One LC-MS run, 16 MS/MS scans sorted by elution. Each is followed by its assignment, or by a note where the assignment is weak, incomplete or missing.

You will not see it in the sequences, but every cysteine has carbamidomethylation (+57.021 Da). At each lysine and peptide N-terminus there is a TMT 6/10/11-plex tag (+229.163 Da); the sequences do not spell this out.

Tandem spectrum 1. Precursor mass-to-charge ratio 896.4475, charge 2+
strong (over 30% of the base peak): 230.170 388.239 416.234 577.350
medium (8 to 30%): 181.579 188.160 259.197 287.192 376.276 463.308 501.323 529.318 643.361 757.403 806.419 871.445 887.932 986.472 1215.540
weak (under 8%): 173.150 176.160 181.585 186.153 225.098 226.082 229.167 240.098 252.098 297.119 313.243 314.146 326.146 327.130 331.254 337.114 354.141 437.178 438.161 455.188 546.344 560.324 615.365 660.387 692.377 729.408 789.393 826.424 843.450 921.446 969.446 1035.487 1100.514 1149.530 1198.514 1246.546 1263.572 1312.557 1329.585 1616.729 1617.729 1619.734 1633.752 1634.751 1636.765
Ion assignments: 230.17 -> cleaved tag | 416.23 -> b_2 | 388.24 -> a_2 | 577.35 -> y_3 | 376.28 -> y_1 | 529.32 -> b_3 | 463.31 -> y_2 | 643.36 -> b_4 | 287.19 -> b_1 | 986.47 -> b_7 | 501.32 -> a_3 | 806.42 -> y_5 | 1215.54 -> b_9 | 757.40 -> b_5 | 887.93 -> precursor-NH3++ | 259.20 -> a_1 | 871.45 -> b_6 | 692.38 -> y_4 | 921.45 -> y_6 | 969.45 -> b_7-NH3 | 1198.51 -> b_9-NH3 | 615.37 -> a_4 | 1035.49 -> y_7 | 1263.57 -> y_9 | 729.41 -> a_5 | 1149.53 -> y_8 | 1246.55 -> y_9-NH3 | 1329.59 -> b_10 | 1100.51 -> b_8 | 560.32 -> y_3-NH3 | 789.39 -> y_5-NH3 | 1312.56 -> b_10-NH3 | 843.45 -> a_6
Likeliest peptide: GEINNNDNDNSK, probability 0.99
Theoretical neutral mass: 1790.8801 Da; Intensity explained: 78%; Protein match: Uncharacterized protein (PF3D7_1237900, Q8I544); Organism: Plasmodium falciparum; Observed mass: 1790.880 Da

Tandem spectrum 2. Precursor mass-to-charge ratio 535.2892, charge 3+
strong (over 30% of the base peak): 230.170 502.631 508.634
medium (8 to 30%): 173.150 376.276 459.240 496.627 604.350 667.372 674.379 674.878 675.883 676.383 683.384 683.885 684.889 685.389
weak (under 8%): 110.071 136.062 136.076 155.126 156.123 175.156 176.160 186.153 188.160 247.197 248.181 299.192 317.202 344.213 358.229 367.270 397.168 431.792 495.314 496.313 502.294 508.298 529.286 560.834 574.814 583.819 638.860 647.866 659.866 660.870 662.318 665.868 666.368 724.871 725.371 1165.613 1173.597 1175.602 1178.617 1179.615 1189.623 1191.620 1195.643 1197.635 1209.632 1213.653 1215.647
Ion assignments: 502.63 -> precursor-H3PO4+++ | 230.17 -> cleaved tag | 376.28 -> y_1 | 604.35 -> y_6++ | 367.27 -> y_2++ | 431.79 -> y_3++ | 496.31 -> y_4++ | 397.17 -> b_1 | 529.29 -> precursor-H2O+++ | 560.83 -> y_5++
Likeliest peptide: S[Phospho]SEEEKK, probability 0.80 / SS[Phospho]EEEKK, probability 0.20
Protein match: Zinc finger protein, putative (PF3D7_0615600, C6KSZ7); Organism: Plasmodium falciparum; Observed mass: 1602.846 Da

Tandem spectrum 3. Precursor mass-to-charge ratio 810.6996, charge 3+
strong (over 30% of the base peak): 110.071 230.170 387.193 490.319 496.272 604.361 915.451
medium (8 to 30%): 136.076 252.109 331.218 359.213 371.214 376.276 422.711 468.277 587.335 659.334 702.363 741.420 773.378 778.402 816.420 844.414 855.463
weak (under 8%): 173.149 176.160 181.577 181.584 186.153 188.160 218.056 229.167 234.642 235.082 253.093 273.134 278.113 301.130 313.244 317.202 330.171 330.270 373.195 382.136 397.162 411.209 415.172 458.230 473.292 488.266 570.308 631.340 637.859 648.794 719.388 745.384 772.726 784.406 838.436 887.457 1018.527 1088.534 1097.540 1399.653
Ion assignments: 230.17 -> cleaved tag | 604.36 -> y_3 | 496.27 -> b_2 | 387.19 -> b_4++ | 110.07 -> Imm-H | 490.32 -> y_2 | 915.45 -> b_6 | 376.28 -> y_1 | 422.71 -> b_5++ | 844.41 -> b_5 | 359.21 -> b_1 | 773.38 -> b_4 | 136.08 -> Imm-Y | 587.34 -> y_3-NH3 | 659.33 -> b_3 | 741.42 -> y_4 | 816.42 -> a_5 | 468.28 -> a_2 | 252.11 -> NH internal | 331.22 -> a_1 | 371.21 -> y_4++ | 855.46 -> y_5 | 631.34 -> a_3 | 458.23 -> b_6++ | 745.38 -> a_4 | 473.29 -> y_2-NH3 | 887.46 -> a_6 | 838.44 -> y_5-NH3 | 301.13 -> HY internal | 278.11 -> YN internal | 330.17 -> b_3++ | 415.17 -> HYN internal | 273.13 -> HY-CO internal | 1018.53 -> y_6
Likeliest peptide: EHYNAASS[Phospho]NEYNHNNK, probability 0.50 / EHYNAAS[Phospho]SNEYNHNNK, probability 0.45
Protein match: Uncharacterized protein (PF3D7_0323800, O97306); Organism: Plasmodium falciparum; Observed mass: 2429.077 Da

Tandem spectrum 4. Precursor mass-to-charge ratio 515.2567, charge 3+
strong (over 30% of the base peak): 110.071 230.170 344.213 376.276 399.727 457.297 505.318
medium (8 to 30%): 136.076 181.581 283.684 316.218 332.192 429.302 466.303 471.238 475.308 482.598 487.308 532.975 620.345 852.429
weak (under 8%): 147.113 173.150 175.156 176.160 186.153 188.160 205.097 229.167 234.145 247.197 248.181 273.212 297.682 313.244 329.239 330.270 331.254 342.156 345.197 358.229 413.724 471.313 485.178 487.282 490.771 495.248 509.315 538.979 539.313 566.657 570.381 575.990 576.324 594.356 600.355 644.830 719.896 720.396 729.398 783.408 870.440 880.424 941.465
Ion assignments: 230.17 -> cleaved tag | 457.30 -> b_2 | 110.07 -> Imm-H | 344.21 -> b_1 | 376.28 -> y_1 | 505.32 -> y_2 | 429.30 -> a_2 | 620.35 -> y_3 | 332.19 -> b_4-H3PO4++ | 482.60 -> precursor-H3PO4+++ | 487.31 -> y_2-H2O | 471.24 -> b_6-H3PO4++ | 136.08 -> Imm-Y | 316.22 -> a_1 | 852.43 -> y_5-H3PO4 | 783.41 -> y_4 | 495.25 -> y_6-H3PO4++ | 594.36 -> b_3 | 297.68 -> b_3++ | 941.47 -> b_6-H3PO4 | 413.72 -> b_5-H3PO4++
Likeliest peptide: NIHS[Phospho]YDEK, probability 0.99
Theoretical neutral mass: 1542.7485 Da; Intensity explained: 66%; Protein match: Guanylate cyclase alpha (GCalpha, Q8IHY1); Organism: Plasmodium falciparum; Observed mass: 1542.748 Da

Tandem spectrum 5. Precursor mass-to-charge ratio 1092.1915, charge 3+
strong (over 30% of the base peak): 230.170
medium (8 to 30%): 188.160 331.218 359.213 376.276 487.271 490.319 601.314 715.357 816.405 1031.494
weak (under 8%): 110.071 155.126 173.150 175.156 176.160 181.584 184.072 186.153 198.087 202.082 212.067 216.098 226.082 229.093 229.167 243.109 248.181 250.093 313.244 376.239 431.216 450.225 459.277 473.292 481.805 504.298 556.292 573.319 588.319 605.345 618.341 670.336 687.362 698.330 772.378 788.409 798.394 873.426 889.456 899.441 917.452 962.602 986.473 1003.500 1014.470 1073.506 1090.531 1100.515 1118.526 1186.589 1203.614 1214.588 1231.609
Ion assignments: 230.17 -> cleaved tag | 490.32 -> y_2 | 359.21 -> b_1 | 715.36 -> b_4 | 487.27 -> b_2 | 331.22 -> a_1 | 601.31 -> b_3 | 376.28 -> y_1 | 1031.49 -> b_7 | 816.41 -> b_5 | 1118.53 -> b_8 | 917.45 -> b_6 | 687.36 -> a_4 | 459.28 -> a_2 | 788.41 -> a_5 | 573.32 -> a_3 | 1100.52 -> b_8-H2O | 473.29 -> y_2-NH3 | 1090.53 -> a_8 | 216.10 -> NT internal | 1231.61 -> b_9 | 899.44 -> b_6-H2O | 798.39 -> b_5-H2O | 889.46 -> a_6 | 1014.47 -> b_7-NH3 | 1003.50 -> a_7 | 229.09 -> NN internal | 202.08 -> NS internal | 1203.61 -> a_9 | 184.07 -> NS-H2O internal | 1214.59 -> b_9-NH3 | 698.33 -> b_4-NH3 | 243.11 -> QN internal | 198.09 -> NT-H2O internal
Likeliest peptide: EQNNTTNSLIDS[Phospho]DTNNNEKNNK, probability 0.55 / EQNNTTNSLIDSDT[Phospho]NNNEKNNK, probability 0.35
Protein match: Ubiquitin carboxyl-terminal hydrolase, putative (PF3D7_0726500, Q8IBJ1); Organism: Plasmodium falciparum; Observed mass: 3273.553 Da

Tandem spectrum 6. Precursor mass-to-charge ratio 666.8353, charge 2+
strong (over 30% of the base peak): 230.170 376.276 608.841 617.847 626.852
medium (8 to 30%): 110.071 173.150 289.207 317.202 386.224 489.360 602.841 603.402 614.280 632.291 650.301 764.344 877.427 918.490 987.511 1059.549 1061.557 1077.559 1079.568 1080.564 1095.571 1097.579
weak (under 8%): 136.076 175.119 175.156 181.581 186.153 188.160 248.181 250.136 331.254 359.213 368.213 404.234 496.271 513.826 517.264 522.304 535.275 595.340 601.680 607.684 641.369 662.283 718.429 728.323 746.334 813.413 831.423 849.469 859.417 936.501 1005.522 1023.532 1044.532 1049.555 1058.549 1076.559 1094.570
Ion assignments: 230.17 -> cleaved tag | 617.85 -> precursor-H3PO4++ | 376.28 -> y_1 | 603.40 -> y_3 | 386.22 -> b_2-H3PO4 | 317.20 -> b_1 | 632.29 -> b_4-H3PO4 | 489.36 -> y_2 | 289.21 -> a_1 | 918.49 -> y_6-H3PO4 | 746.33 -> b_5-H3PO4 | 718.43 -> y_4 | 849.47 -> y_5 | 517.26 -> b_3-H3PO4 | 859.42 -> b_6-H3PO4
Likeliest peptide: SS[Phospho]MDNIK, probability 0.95
Theoretical neutral mass: 1331.6562 Da; Intensity explained: 42%; Protein match: Uncharacterized protein (PF3D7_1132400, Q8II41); Organism: Plasmodium falciparum; Observed mass: 1331.656 Da

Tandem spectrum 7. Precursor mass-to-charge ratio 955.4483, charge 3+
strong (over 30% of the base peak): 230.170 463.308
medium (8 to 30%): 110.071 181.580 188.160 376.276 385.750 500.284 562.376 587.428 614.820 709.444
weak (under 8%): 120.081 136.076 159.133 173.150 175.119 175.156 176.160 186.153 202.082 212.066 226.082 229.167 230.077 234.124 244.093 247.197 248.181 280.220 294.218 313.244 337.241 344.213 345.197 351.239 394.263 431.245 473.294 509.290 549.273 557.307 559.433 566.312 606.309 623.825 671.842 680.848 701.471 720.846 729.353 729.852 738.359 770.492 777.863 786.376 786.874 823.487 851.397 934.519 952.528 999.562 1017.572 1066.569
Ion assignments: 230.17 -> cleaved tag | 463.31 -> y_2 | 376.28 -> y_1 | 562.38 -> y_3 | 500.28 -> b_5-H3PO4++ | 709.44 -> y_4 | 614.82 -> b_7-H3PO4++ | 385.75 -> b_3-H3PO4++ | 587.43 -> b_1 | 244.09 -> NE internal | 823.49 -> y_5 | 729.85 -> b_9-H3PO4++ isotope | 729.35 -> b_9-H3PO4++ | 120.08 -> Imm-F | 226.08 -> NE-H2O internal | 786.87 -> b_10-H3PO4++ isotope | 701.47 -> b_2 | 351.24 -> b_2++ | 230.08 -> ND internal | 671.84 -> b_8-H3PO4++ | 952.53 -> y_6 | 557.31 -> b_6-H3PO4++ | 294.22 -> b_1++ | 934.52 -> y_6-H2O | 770.49 -> b_3-H3PO4 | 559.43 -> a_1 | 1066.57 -> y_7 | 999.56 -> b_5-H3PO4 | 786.38 -> b_10-H3PO4++ | 202.08 -> ND-CO internal | 549.27 -> b_5++
Likeliest peptide: KNS[Phospho]NDNDNDNENENFVSK, probability 0.99
Theoretical neutral mass: 2863.3230 Da; Intensity explained: 69%; Protein match: U4/U6.U5 tri-snRNP-associated protein 1, putative (PF3D7_0323700, O97303); Organism: Plasmodium falciparum; Observed mass: 2863.323 Da

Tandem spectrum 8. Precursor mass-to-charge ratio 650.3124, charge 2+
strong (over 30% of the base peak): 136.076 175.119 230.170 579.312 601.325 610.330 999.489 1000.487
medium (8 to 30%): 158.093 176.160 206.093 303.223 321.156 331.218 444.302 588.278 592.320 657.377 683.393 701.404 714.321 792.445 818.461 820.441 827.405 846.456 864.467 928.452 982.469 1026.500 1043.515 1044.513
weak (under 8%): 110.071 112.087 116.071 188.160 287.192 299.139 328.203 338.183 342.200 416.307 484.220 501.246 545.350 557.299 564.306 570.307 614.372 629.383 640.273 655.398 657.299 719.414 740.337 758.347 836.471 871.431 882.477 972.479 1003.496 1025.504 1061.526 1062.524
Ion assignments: 601.33 -> precursor-H3PO4++ | 136.08 -> Imm-Y | 175.12 -> y_1 | 230.17 -> cleaved tag | 331.22 -> b_1 | 321.16 -> y_2-NH3 | 444.30 -> b_2 | 158.09 -> y_1-NH3 | 701.40 -> b_5-H3PO4 | 303.22 -> a_1 | 588.28 -> y_4 | 864.47 -> b_6-H3PO4 | 338.18 -> y_2 | 614.37 -> b_4-H3PO4 | 416.31 -> a_2 | 545.35 -> b_3 | 657.30 -> y_5-H3PO4 | 871.43 -> y_7-H3PO4 | 501.25 -> y_3 | 758.35 -> y_6-H3PO4 | 112.09 -> Imm-R-NH3 | 484.22 -> y_3-NH3
Likeliest peptide: TITS[Phospho]SYYR, probability 0.95
Theoretical neutral mass: 1298.6111 Da; Intensity explained: 42%; Protein match: Ras-related protein Rab-1B (PF3D7_0512600, A0A5K1K8H7); Organism: Plasmodium falciparum; Observed mass: 1298.610 Da

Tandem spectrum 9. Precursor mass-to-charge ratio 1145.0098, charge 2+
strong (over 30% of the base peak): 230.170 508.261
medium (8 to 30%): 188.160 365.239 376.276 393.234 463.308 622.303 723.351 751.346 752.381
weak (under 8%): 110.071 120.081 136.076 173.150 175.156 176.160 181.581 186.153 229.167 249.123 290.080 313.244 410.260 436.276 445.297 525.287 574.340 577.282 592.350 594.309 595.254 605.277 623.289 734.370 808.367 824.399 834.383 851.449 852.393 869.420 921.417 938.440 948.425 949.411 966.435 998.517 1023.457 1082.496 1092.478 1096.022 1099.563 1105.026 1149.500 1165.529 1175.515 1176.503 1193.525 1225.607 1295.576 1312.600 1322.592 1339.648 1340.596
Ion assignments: 230.17 -> cleaved tag | 508.26 -> b_2 | 463.31 -> y_2 | 751.35 -> b_4 | 723.35 -> a_4 | 752.38 -> y_4 | 376.28 -> y_1 | 393.23 -> b_1 | 622.30 -> b_3 | 365.24 -> a_1 | 592.35 -> y_3 | 966.44 -> b_6 | 852.39 -> b_5 | 851.45 -> y_5 | 594.31 -> a_3 | 998.52 -> y_6 | 824.40 -> a_5 | 1092.48 -> b_8-H3PO4 | 1023.46 -> b_7 | 1193.53 -> b_9-H3PO4 | 120.08 -> Imm-F | 834.38 -> b_5-H2O | 574.34 -> y_3-H2O | 1340.60 -> b_10-H3PO4 | 1099.56 -> y_7 | 1225.61 -> y_9-H3PO4 | 938.44 -> a_6 | 1096.02 -> precursor-H3PO4++ | 136.08 -> Imm-Y | 290.08 -> CE internal | 948.43 -> b_6-H2O | 249.12 -> TF internal | 1339.65 -> y_10-H3PO4 | 734.37 -> y_4-H2O | 605.28 -> b_3-NH3 | 445.30 -> y_2-H2O | 949.41 -> b_6-NH3
Likeliest peptide: YDNETNGS[Phospho]TFVCESK, probability 0.98
Theoretical neutral mass: 2288.0074 Da; Intensity explained: 82%; Protein match: Myosin E, putative (PF3D7_0613900, C6KSY1); Organism: Plasmodium falciparum; Observed mass: 2288.005 Da

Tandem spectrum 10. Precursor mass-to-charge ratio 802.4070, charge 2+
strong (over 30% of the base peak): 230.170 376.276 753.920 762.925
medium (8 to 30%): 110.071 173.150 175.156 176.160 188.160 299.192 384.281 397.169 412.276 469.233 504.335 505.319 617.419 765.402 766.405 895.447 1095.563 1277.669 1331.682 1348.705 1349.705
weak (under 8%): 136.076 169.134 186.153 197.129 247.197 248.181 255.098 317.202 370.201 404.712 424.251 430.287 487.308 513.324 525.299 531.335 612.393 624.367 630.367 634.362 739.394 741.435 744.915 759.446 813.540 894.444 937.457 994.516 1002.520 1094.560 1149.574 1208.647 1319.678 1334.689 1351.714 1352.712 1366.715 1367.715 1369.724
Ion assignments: 230.17 -> cleaved tag | 376.28 -> y_1 | 505.32 -> y_2 | 412.28 -> b_2-H3PO4 | 397.17 -> b_1 | 765.40 -> y_4 | 894.44 -> y_5 | 634.36 -> y_3 | 513.32 -> b_3-H3PO4 | 487.31 -> y_2-H2O | 1094.56 -> y_7 | 741.44 -> b_5-H3PO4 | 612.39 -> b_4-H3PO4
Likeliest peptide: S[Phospho]ITVEMEEK, probability 0.85 / SIT[Phospho]VEMEEK, probability 0.15
Theoretical neutral mass: 1602.7982 Da; Intensity explained: 33%; Protein match: Nuclear segregation protein (PF3D7_0617200, C6KT13); Organism: Plasmodium falciparum; Observed mass: 1602.799 Da

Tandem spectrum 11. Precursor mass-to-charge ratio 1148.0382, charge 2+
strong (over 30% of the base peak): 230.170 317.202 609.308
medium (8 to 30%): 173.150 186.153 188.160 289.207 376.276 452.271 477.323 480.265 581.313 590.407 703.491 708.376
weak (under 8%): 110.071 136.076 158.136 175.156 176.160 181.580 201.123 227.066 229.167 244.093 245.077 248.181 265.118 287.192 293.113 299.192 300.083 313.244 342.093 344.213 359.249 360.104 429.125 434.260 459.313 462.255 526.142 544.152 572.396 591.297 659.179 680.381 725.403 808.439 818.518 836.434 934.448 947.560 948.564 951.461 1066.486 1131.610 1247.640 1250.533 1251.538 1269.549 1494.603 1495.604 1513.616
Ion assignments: 230.17 -> cleaved tag | 609.31 -> b_3 | 317.20 -> b_1 | 376.28 -> y_1 | 581.31 -> a_3 | 477.32 -> y_2 | 480.27 -> b_2 | 452.27 -> a_2 | 289.21 -> a_1 | 708.38 -> b_4 | 590.41 -> y_3 | 703.49 -> y_4 | 680.38 -> a_4 | 951.46 -> b_6 | 136.08 -> Imm-Y | 836.43 -> b_5 | 1066.49 -> b_7 | 293.11 -> YE internal | 245.08 -> DE internal | 462.26 -> b_2-H2O | 808.44 -> a_5 | 1494.60 -> b_11-H3PO4 | 948.56 -> y_6 isotope | 818.52 -> y_5 | 342.09 -> DED-H2O internal | 947.56 -> y_6 | 360.10 -> DED internal | 244.09 -> QD internal | 591.30 -> b_3-H2O | 227.07 -> DE-H2O internal | 359.25 -> y_1-NH3 | 459.31 -> y_2-H2O | 572.40 -> y_3-H2O | 1250.53 -> b_9-H3PO4 | 1131.61 -> y_8-H3PO4 | 265.12 -> YE-CO internal
Likeliest peptide: SYEVQDDS[Phospho]DEDILTK, probability 0.99
Theoretical neutral mass: 2294.0609 Da; Intensity explained: 80%; Protein match: Mediator of RNA polymerase II transcription subunit 4, putative (PF3D7_1465200, Q8IKI6); Organism: Plasmodium falciparum; Observed mass: 2294.062 Da

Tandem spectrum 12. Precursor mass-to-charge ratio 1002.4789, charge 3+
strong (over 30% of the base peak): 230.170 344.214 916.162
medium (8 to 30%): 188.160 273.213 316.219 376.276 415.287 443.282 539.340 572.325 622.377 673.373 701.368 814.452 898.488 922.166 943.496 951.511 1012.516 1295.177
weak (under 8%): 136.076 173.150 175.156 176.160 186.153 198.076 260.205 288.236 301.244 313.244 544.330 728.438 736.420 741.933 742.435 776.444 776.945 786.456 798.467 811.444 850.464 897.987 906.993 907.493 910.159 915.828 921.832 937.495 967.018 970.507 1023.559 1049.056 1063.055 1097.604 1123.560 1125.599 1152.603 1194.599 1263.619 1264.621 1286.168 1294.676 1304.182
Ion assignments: 230.17 -> cleaved tag | 344.21 -> b_1 | 701.37 -> b_4 | 376.28 -> y_1 | 572.33 -> b_3 | 443.28 -> b_2 | 415.29 -> a_2 | 943.50 -> b_6 | 539.34 -> y_2 | 814.45 -> b_5 | 622.38 -> y_3-CH4SO | 316.22 -> a_1 | 1012.52 -> b_7-H3PO4 | 673.37 -> a_4 | 907.49 -> b_13-H3PO4++ isotope | 906.99 -> b_13-H3PO4++ | 736.42 -> y_4-CH4SO | 742.44 -> b_9-H3PO4++ isotope | 544.33 -> a_3 | 850.46 -> y_5-CH4SO | 1125.60 -> b_8-H3PO4 | 741.93 -> b_9-H3PO4++ | 786.46 -> a_5 | 136.08 -> Imm-Y
Likeliest peptide: NVEELES[Phospho]LKSAGDT[Phospho]NNM[Oxidation]YK, probability 0.85 / NVEELES[Phospho]LKS[Phospho]AGDTNNM[Oxidation]YK, probability 0.10
Theoretical neutral mass: 3004.4110 Da; Intensity explained: 59%; Protein match: V-type proton ATPase subunit a, putative (PF3D7_0806800, Q8IAQ8); Organism: Plasmodium falciparum; Observed mass: 3004.415 Da

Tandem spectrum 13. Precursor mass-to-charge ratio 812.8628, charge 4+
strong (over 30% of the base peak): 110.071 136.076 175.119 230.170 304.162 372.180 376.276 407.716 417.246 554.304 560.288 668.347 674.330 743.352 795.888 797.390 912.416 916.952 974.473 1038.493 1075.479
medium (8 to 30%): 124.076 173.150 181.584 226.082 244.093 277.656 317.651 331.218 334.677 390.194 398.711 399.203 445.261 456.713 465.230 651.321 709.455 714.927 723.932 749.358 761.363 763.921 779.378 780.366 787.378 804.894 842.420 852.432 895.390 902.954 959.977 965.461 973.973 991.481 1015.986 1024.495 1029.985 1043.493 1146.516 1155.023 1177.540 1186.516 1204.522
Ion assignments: 560.29 -> b_3 | 136.08 -> Imm-Y | 743.35 -> b_5-H3PO4 | 912.42 -> y_7 | 230.17 -> cleaved tag | 797.39 -> y_6 | 110.07 -> Imm-H | 175.12 -> y_1 | 417.25 -> y_3 | 674.33 -> b_4 | 668.35 -> y_5 | 1075.48 -> y_8 | 554.30 -> y_4 | 795.89 -> b_12-H3PO4++ | 974.47 -> b_15-H3PO4++ isotope | 1038.49 -> b_16-H3PO4++ | 916.95 -> b_14-H3PO4++ | 304.16 -> y_2 | 973.97 -> b_15-H3PO4++ | 1155.02 -> y_18++ | 842.42 -> b_6-H3PO4 | 445.26 -> b_2 | 779.38 -> y_6-H2O | 277.66 -> y_4++ | 399.20 -> y_6++ | 331.22 -> b_1 | 651.32 -> y_5-NH3 | 895.39 -> y_7-NH3 | 390.19 -> y_6-H2O++ | 1043.49 -> b_8-H3PO4 | 780.37 -> y_6-NH3 | 1204.52 -> y_9 | 1186.52 -> y_9-H2O | 852.43 -> b_13-H3PO4++ | 226.08 -> EN-H2O internal | 1177.54 -> b_18-H3PO4++ | 334.68 -> y_5++ | 1146.52 -> y_18-NH3++ | 456.71 -> y_7++ | 244.09 -> EN internal
Likeliest peptide: TNDNS[Phospho]VSNLYRDIENEYDENHLER, probability 0.80 / TNDNSVS[Phospho]NLYRDIENEYDENHLER, probability 0.15
Protein match: Uncharacterized protein (PF3D7_0212400, O96204); Organism: Plasmodium falciparum; Observed mass: 3247.422 Da

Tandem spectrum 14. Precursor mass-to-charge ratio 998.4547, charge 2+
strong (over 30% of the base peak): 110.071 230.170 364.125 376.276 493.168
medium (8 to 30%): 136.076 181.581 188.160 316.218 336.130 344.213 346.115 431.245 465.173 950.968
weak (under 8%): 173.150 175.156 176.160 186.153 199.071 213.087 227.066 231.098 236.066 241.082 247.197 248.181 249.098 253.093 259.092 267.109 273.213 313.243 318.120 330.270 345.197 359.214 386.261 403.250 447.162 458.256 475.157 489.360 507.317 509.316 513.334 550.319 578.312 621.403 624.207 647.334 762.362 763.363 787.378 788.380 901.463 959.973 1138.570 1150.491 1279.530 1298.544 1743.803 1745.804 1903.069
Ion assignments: 230.17 -> cleaved tag | 376.28 -> y_1 | 344.21 -> b_1 | 431.25 -> b_2 | 316.22 -> a_1 | 762.36 -> b_5-H3PO4 | 403.25 -> a_2 | 507.32 -> y_2 | 550.32 -> a_3 | 578.31 -> b_3 | 647.33 -> b_4-H3PO4
Likeliest peptide: NSFS[Phospho]DEEEELMK, probability 0.99
Theoretical neutral mass: 1994.8950 Da; Intensity explained: 35%; Protein match: Kelch domain-containing protein, putative (PF3D7_1468100, Q8IKF6); Organism: Plasmodium falciparum; Observed mass: 1994.895 Da

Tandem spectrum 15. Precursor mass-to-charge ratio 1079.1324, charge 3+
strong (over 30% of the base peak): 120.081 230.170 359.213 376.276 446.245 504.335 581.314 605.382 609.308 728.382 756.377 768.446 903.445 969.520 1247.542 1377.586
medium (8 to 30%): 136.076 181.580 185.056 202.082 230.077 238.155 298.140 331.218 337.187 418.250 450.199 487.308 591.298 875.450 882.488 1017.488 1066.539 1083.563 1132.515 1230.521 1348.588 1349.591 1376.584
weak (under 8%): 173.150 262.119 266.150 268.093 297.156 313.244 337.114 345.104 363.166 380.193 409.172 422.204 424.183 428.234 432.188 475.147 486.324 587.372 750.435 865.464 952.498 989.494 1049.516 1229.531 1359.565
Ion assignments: 756.38 -> b_4 | 230.17 -> cleaved tag | 376.28 -> y_1 | 609.31 -> b_3 | 605.38 -> y_3 | 1247.54 -> b_8 | 504.34 -> y_2 | 446.25 -> b_2 | 903.45 -> b_5 | 359.21 -> b_1 | 120.08 -> Imm-F | 768.45 -> y_4 | 581.31 -> a_3 | 969.52 -> y_6 | 728.38 -> a_4 | 1377.59 -> b_9 isotope | 1132.52 -> b_7 | 1083.56 -> y_7 | 1376.58 -> b_9 | 1017.49 -> b_6 | 882.49 -> y_5 | 487.31 -> y_2-NH3 | 875.45 -> a_5 | 331.22 -> a_1 | 1066.54 -> y_7-NH3 | 202.08 -> NS internal | 418.25 -> a_2 | 1230.52 -> b_8-NH3 | 591.30 -> b_3-H2O | 1349.59 -> a_9 isotope | 1348.59 -> a_9 | 230.08 -> ND internal | 136.08 -> Imm-Y | 262.12 -> FN internal | 1359.57 -> b_9-NH3 | 865.46 -> y_5-NH3 | 952.50 -> y_6-NH3 | 345.10 -> NDD internal | 750.44 -> y_4-H2O | 486.32 -> y_2-H2O | 989.49 -> a_6 | 428.23 -> b_2-H2O | 587.37 -> y_3-H2O | 1229.53 -> b_8-H2O
Likeliest peptide: ESYFFNDDEIS[Phospho]DTS[Phospho]LNSNYTQK, probability 0.40 / ESYFFNDDEIS[Phospho]DT[Phospho]SLNSNYTQK, probability 0.35 / ESYFFNDDEISDT[Phospho]S[Phospho]LNSNYTQK, probability 0.20
Observed mass: 3234.375 Da

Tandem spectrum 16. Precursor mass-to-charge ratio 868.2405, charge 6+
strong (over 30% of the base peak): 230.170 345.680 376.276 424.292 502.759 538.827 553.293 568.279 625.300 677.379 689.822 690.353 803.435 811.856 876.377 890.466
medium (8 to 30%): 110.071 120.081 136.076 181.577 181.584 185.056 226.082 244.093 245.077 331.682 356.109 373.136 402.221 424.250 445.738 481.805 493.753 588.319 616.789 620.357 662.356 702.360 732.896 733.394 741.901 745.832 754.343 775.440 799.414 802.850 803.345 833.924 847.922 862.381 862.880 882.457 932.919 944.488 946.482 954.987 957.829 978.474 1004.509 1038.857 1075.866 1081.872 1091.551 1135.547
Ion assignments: 230.17 -> cleaved tag | 811.86 -> b_12++ | 876.38 -> b_13++ | 424.29 -> y_3++ | 345.68 -> b_4++ | 689.82 -> b_10++ | 890.47 -> b_6 | 376.28 -> y_1 | 625.30 -> b_9++ | 803.44 -> b_5 | 538.83 -> y_5++ | 553.29 -> b_3 | 502.76 -> b_7++ | 677.38 -> y_7++ | 690.35 -> b_4 | 568.28 -> b_8++ | 620.36 -> y_6++ | 754.34 -> b_11++ | 741.90 -> y_8++ | 493.75 -> b_7-H2O++ | 803.35 -> b_12-NH3++ | 120.08 -> Imm-F | 833.92 -> y_10-H3PO4++ | 245.08 -> ED internal | 110.07 -> Imm-H | 481.81 -> y_4++ | 244.09 -> NE internal | 424.25 -> b_2 | 226.08 -> NE-H2O internal | 733.39 -> y_8-NH3++ | 954.99 -> y_12-H3PO4++ | 402.22 -> b_5++ | 732.90 -> y_8-H2O++ | 616.79 -> b_9-NH3++ | 702.36 -> KDDN internal | 588.32 -> KDD internal | 136.08 -> Imm-Y | 445.74 -> b_6++ | 1004.51 -> b_7 | 745.83 -> b_11-NH3++ | 662.36 -> a_4 | 775.44 -> a_5 | 799.41 -> y_9++ | 802.85 -> b_12-H2O++ | 1135.55 -> b_8 | 373.14 -> NEE internal | 932.92 -> b_14++
Likeliest peptide: GHEHLSNMNEEDEIENEIKDDNFELS[Phospho]DENYNDNKK, probability 0.99
Theoretical neutral mass: 5203.4013 Da; Intensity explained: 84%; Protein match: Uncharacterized protein (PF3D7_1138700, Q8IHX8); Organism: Plasmodium falciparum; Observed mass: 5203.399 Da

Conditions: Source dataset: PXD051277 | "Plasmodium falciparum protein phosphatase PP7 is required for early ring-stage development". The origin of the sample is Plasmodium falciparum 3D7. The sample: strain: 3D7 DiCre PP7-HA:loxP; material: schizonts (saponin-lysed parasite pellet); medium: RPMI 1640 with Albumax II in human erythrocytes; extract: SMOAC phosphopeptide enrichment, basic reversed-phase fractionation; tmt channels: vehicle (DMSO) vs rapamycin-induced PP7 disruption, 5 each; fraction: fraction 4. Protein digestion was performed with trypsin. The instrument was Orbitrap Eclipse, and the fragmentation method was HCD.